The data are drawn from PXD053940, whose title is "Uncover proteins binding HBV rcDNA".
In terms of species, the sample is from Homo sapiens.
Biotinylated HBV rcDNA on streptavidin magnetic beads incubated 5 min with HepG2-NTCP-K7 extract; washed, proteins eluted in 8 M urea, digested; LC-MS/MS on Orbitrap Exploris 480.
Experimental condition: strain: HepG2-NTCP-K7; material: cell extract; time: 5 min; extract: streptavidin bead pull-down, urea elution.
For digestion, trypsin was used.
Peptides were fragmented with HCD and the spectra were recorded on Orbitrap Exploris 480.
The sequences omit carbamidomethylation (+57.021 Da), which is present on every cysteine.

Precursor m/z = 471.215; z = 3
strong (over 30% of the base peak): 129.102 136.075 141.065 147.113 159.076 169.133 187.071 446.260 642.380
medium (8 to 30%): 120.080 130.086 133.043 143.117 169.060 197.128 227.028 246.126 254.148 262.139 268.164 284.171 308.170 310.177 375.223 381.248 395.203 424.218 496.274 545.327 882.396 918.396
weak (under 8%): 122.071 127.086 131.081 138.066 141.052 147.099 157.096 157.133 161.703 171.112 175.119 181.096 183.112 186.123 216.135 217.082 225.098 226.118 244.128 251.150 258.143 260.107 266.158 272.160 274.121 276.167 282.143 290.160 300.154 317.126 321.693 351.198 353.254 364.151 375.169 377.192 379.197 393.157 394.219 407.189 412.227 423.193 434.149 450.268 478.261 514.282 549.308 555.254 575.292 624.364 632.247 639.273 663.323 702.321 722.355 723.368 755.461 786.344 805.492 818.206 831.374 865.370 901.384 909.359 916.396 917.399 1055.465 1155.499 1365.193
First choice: ADGLHSEFMNYK
How sure: 98%
Lower-ranked matches: none in contention
Chemical formula: C62H90N16O20S
Explained intensity: 35%
Bond coverage: 9 of 11
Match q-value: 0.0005
Source protein: Leucine-rich repeat and calponin homology domain-containing protein 1 (LRCH1, Q9Y2L9)
Position in protein: 404-415
Peak labels: 120.080 (imm. F); 129.102 (y1-H2O); 130.086 (y1-NH3); 136.075 (imm. Y); 147.113 (y1); 159.076 (a2); 169.060 (b2-H2O); 187.071 (b2); 308.170 (internal GLH); 310.177 (y2); 364.151 (internal SEF); 393.157 (internal FMN); 395.203 (internal GLHS); 407.189 (y3-NH3); 424.218 (y3); 555.254 (y4); 702.321 (y5); 831.374 (y6); 901.384 (y7-NH3); 918.396 (y7); 1055.465 (y8)
Probably co-isolated: EGLPVALDK (2+, m/z 471.27): 262.139 (y2); 300.154 (b3); 375.223 (y3); 446.260 (y4); 496.274 (b5); 545.327 (y5); 642.380 (y6); 755.461 (y7)